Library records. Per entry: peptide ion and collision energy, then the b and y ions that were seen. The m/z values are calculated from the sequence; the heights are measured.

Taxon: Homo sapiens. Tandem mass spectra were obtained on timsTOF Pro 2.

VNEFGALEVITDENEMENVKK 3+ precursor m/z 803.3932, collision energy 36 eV
1336.605 [496] [y11]
1235.557 [47] [y10]
1155.052 [527] [y20++]
1098.031 [617] [y19++]
1033.509 [999] [y18++]
991.488 [410] [y8]
959.975 [976] [y17++]
931.464 [734] [y16++]
895.946 [706] [y15++]
860.415 [308] [b8]
839.404 [800] [y14++]
731.372 [215] [b7]
725.348 [472] [y12++]
668.806 [476] [y11++]
618.288 [609] [b6]
618.282 [429] [y10++]
617.362 [613] [y5]
560.769 [644] [y9++]
490.230 [113] [b4]
488.319 [472] [y4]
343.161 [558] [b3]
275.208 [562] [y2]

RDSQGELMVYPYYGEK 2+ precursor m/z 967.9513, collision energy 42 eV
1262.613 [417] [y10]
1179.546 [538] [b10]
1016.483 [879] [b9]
919.420 [790] [y7]
917.415 [702] [b8]
786.374 [702] [b7]
756.356 [790] [y6]
496.240 [746] [y4]
487.226 [999] [b4]
333.177 [765] [y3]

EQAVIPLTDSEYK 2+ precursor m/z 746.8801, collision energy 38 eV
1235.652 [425] [y11]
1164.615 [254] [y10]
1065.546 [218] [y9]
952.462 [439] [y8]
855.409 [425] [y7]
641.278 [330] [y5]
541.298 [422] [b5]
526.251 [386] [y4]
428.214 [607] [b4]
329.146 [999] [b3]
310.176 [603] [y2]

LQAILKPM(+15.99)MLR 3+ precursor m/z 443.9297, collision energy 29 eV
1088.632 [104] [y9]
904.511 [301] [y7]
791.427 [663] [y6]
663.332 [999] [y5]
566.279 [416] [y4]
544.820 [456] [y9++]
509.301 [424] [y8++]
452.759 [328] [y7++]
419.243 [442] [y3]
396.217 [527] [y6++]
332.169 [458] [y5++]
313.187 [421] [b3]
288.203 [450] [y2]
242.150 [296] [b2]

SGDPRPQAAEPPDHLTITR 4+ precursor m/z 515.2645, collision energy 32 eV
1049.574 [219] [y9]
957.495 [248] [y17++]
952.521 [436] [y8]
880.427 [191] [b9]
855.468 [999] [y7]
835.400 [367] [b16++]
809.390 [338] [b8]
740.441 [323] [y6]
738.353 [132] [b7]
625.330 [372] [y11++]
603.382 [741] [y5]
525.291 [681] [y9++]
513.242 [269] [b5]
490.298 [581] [y4]
389.251 [235] [y3]
370.724 [467] [y6++]

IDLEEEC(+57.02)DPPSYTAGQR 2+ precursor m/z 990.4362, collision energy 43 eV
1285.525 [273] [b11]
1251.542 [349] [y11]
1091.512 [357] [y10]
1004.388 [730] [b8]
976.485 [313] [y9]
889.361 [646] [b7]
879.432 [385] [y8]
729.330 [433] [b6]
695.347 [417] [y6]
600.288 [225] [b5]
532.284 [389] [y5]
471.245 [541] [b4]
431.236 [795] [y4]
360.199 [321] [y3]
342.202 [999] [b3]
303.178 [453] [y2]

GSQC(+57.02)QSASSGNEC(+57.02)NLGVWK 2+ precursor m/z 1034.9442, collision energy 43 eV
1263.579 [817] [y11]
1193.449 [642] [b12]
1119.525 [678] [y9]
1005.482 [715] [y8]
876.440 [809] [y7]
806.310 [766] [b8]
719.278 [532] [b7]
648.241 [795] [b6]
602.366 [787] [y5]
561.209 [773] [b5]
489.282 [875] [y4]
333.192 [999] [y2]

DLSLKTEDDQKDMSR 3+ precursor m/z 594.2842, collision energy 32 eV
1145.532 [535] [b10]
1123.468 [406] [y9]
1017.474 [392] [b9]
994.426 [579] [y8]
902.447 [765] [b8]
787.420 [401] [b7]
776.867 [588] [y13++]
764.372 [368] [y6]
694.831 [999] [b12++]
676.809 [579] [y11++]
658.377 [363] [b6]
637.317 [435] [b11++]
636.313 [655] [y5]
612.762 [454] [y10++]
573.270 [803] [b10++]
509.240 [550] [b9++]
508.218 [664] [y4]
440.203 [483] [y7++]
393.191 [397] [y3]
382.690 [946] [y6++]
229.118 [937] [b2]

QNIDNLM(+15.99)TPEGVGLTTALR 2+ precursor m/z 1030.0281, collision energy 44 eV
1229.547 [162] [b11]
1214.674 [612] [y12]
1113.626 [235] [y11]
1016.573 [940] [y10]
946.430 [872] [b8]
887.531 [353] [y9]
845.382 [240] [b7]
731.441 [779] [y7]
698.347 [999] [b6]
585.263 [162] [b5]
561.336 [206] [y5]
471.220 [490] [b4]
356.193 [206] [b3]

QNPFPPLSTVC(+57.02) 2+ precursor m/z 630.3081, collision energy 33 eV
1017.507 [408] [y9]
982.499 [999] [b9]
881.452 [922] [b8]
773.386 [715] [y7]
676.333 [514] [y6]
584.283 [674] [b5]
487.230 [810] [b4]
243.109 [567] [b2]

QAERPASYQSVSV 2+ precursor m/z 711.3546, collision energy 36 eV
1304.623 [315] [b12]
1217.591 [44] [b11]
1118.522 [408] [b10]
1093.564 [272] [y10]
1031.490 [438] [b9]
937.463 [394] [y9]
903.432 [215] [b8]
740.369 [561] [b7]
653.337 [675] [b6]
582.299 [802] [b5]
519.277 [543] [y5]
485.247 [508] [b4]
391.219 [557] [y4]
205.118 [999] [y2]

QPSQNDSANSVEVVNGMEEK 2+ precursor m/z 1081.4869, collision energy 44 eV
1334.626 [365] [y12]
1220.583 [514] [y11]
1133.551 [525] [y10]
1034.482 [342] [y9]
806.371 [999] [y7]
707.303 [708] [y6]
593.260 [777] [y5]